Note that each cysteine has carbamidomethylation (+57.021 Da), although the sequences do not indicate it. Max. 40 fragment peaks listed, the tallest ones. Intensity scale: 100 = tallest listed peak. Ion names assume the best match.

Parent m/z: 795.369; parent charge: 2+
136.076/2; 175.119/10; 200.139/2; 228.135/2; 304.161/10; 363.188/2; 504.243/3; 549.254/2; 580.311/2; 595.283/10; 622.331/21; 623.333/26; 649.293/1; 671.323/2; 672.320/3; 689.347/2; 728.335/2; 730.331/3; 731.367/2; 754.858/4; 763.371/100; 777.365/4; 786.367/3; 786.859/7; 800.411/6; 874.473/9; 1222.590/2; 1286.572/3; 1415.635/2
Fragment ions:
- y1, 175.12
- y2, 304.16
- y4, 504.24
- y6, 730.33
- b2, 228.14
- b11, 1286.57
- b12, 1415.64
- a2, 200.14
- p-CH4SO(2+), 763.37
- p-H2O(2+), 786.37
- p-NH3(2+), 786.86
Match: NLM[Oxidation]QNSRPEAEER
Confidence: fairly confident
Formula: C62H104N22O25S
Explained intensity: 59%
Cleavages seen: 5 of 12
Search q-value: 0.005
Order not fixed by the main ion series: N1-L2, M3-R7, P8-E9, A10-E11

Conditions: Sample details: organism: Synechococcus; treatment: cyanophage infection. The peptides result from digestion with trypsin. Fragmentation: HCD; instrument: Q Exactive.